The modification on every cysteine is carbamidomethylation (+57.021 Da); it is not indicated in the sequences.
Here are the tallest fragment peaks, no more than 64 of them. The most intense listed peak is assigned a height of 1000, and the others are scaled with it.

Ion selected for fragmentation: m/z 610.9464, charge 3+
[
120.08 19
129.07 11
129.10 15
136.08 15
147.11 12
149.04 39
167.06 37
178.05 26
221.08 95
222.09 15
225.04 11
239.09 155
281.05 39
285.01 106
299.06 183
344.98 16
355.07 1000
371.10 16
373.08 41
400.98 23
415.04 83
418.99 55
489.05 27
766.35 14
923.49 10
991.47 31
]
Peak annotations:
147.11 → y1
129.10 → y1-18
136.08 → Imm-Y
Possible identities:
1. EQVMQHMHDNLTGYK | weak
Precursor neutral mass: 1829.817 Da

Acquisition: Cleaved with trypsin. Which instrument? Orbitrap Fusion. These are deconvoluted peaks, so an ion of higher charge, the precursor included, can appear at its 1+ m/z.